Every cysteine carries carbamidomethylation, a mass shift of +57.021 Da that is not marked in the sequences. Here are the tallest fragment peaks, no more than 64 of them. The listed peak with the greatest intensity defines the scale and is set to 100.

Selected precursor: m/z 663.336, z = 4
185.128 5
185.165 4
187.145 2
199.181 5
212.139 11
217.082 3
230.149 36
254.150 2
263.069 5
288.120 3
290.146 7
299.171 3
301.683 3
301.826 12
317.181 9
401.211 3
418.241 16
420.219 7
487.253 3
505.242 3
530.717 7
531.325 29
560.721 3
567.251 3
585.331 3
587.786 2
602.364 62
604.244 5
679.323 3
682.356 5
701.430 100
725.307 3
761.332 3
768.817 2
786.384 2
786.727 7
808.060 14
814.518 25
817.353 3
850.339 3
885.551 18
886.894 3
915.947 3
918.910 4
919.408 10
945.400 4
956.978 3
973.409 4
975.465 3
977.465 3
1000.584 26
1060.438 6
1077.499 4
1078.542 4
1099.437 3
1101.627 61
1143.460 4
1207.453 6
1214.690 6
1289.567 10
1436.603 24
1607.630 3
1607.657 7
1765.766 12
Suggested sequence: TKSPSTHGSYQDM[Oxidation]ITDAIVALKDR
Chance of being right: 0.99
PTMs: oxidation on M13; Molecular formula: C112H184N32O40S; Share of listed intensity explained: 76%; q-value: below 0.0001; From protein: Histone H1 (SMACR_05926, A0A8S8ZTV5); Location: 32-55; Order taken from the database: T1-K2, P4-Q11, D23-R24
Assignments:
int(AI)	185.128
b2-H2O+	212.139
int(TD)	217.082
b2+	230.149
int(DM[Oxidation])	263.069
int(TDA)	288.120
y2+	290.146
b3-H2O+	299.171
y5++	301.683
b3+	317.181
y3-NH3+	401.211
y3+	418.241
y4+	531.325
int(PSTHGS)	567.251
y5-NH3+	585.331
b11++	587.786
y5+	602.364
y6+	701.430
y7+	814.518
b15-NH3++	817.353
y8+	885.551
b17++	918.910
b18++	975.465
y9+	1000.584
y10+	1101.627
y11+	1214.690
b12+	1289.567
b13+	1436.603
b16+	1765.766

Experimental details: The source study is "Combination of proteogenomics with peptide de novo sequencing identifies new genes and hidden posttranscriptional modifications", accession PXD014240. The sample derives from Sordaria macrospora. Sample conditions: strain: R19027 (wild type); genotype: wild type; genome: PRJNA391581; material: mycelium; time: 7 days; medium: BMM liquid medium; method: trypsin digestion, pH 8. Digestion of the proteins employed trypsin.